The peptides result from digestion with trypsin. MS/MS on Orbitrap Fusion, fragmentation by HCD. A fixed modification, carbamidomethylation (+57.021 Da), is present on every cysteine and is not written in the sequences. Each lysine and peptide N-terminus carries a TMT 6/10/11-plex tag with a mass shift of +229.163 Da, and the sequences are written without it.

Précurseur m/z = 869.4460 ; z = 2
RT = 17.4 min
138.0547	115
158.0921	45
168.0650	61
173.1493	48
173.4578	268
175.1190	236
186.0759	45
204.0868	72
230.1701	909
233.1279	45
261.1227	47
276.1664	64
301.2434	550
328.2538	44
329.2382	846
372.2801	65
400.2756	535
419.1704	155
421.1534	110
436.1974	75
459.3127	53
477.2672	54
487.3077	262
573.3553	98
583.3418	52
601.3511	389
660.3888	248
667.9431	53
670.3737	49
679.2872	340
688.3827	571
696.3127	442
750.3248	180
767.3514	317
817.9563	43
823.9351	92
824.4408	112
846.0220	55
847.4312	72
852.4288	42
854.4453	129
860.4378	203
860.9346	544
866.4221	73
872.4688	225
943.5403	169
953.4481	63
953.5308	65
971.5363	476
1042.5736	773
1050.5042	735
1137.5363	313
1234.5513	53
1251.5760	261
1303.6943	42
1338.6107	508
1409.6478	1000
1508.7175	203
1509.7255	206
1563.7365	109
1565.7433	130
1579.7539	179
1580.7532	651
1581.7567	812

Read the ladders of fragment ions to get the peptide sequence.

The 2+ precursor at m/z 869.4460 corresponds to a neutral mass of 1736.877 Da.

y ions in order from the C-terminus, measured from water plus a proton (19.018):
y1 175.1190: +156.1012 = R
y2 276.1664: +101.0474 = T
y3 436.1974: +160.0310 = C(+57.02)
y5 696.3127: +260.1153 = possibly L/I + M(+15.99), or P + Y
y6 767.3514: +71.0387 = A
y7 866.4221: +99.0707 = V
y8 953.4481: +87.0260 = S
y9 1050.5042: +97.0561 = P
y10 1137.5363: +87.0321 = S
y11 1251.5760: +114.0397 = N
y12 1338.6107: +87.0347 = S
y13 1409.6478: +71.0371 = A
MH+ exceeds the last y ion by 328.24, corresponding to V with the terminal +229.16

b ions: N-terminus first, starting mass one proton (1.007):
b1 329.2382: +328.2309 = V with the terminal +229.16
b2 400.2756: +71.0374 = A
b3 487.3077: +87.0321 = S
b4 601.3511: +114.0434 = N
b5 688.3827: +87.0316 = S
b7 872.4688: +184.0861 = possibly P + S
b8 971.5363: +99.0675 = V
b9 1042.5736: +71.0373 = A

Putting the steps together: VASNSPSVA{260.1153}CTR. This is not a full sequence.

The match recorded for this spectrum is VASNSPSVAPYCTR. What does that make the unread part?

- PY: calculated 260.116, observed 260.1153
Calculated mass 1736.872 Da; observed 1736.877 Da.

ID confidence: 0.99
Matched peaks: 158.0921 -> y1-NH3+, 175.1190 -> y1+, 230.1701 -> intact tag, 233.1279 -> internal PY-CO, 261.1227 -> internal PY, 276.1664 -> y2+, 301.2434 -> a1+, 329.2382 -> b1+, 372.2801 -> a2+, 400.2756 -> b2+, 419.1704 -> y3-NH3+, 421.1534 -> internal PYC, 436.1974 -> y3+, 459.3127 -> a3+, 487.3077 -> b3+, 573.3553 -> a4+, 583.3418 -> b4-H2O+, 601.3511 -> b4+, 660.3888 -> a5+, 670.3737 -> b5-H2O+, 679.2872 -> y5-NH3+, 688.3827 -> b5+, 696.3127 -> y5+, 750.3248 -> y6-NH3+, 767.3514 -> y6+, 860.4378 -> parent-H2O++, 860.9346 -> parent-NH3++, 866.4221 -> y7+, 872.4688 -> b7+, 943.5403 -> a8+, 953.4481 -> y8+, 953.5308 -> b8-H2O+, 971.5363 -> b8+, 1042.5736 -> b9+, 1050.5042 -> y9+, 1137.5363 -> y10+, 1234.5513 -> y11-NH3+, 1251.5760 -> y11+, 1338.6107 -> y12+, 1409.6478 -> y13+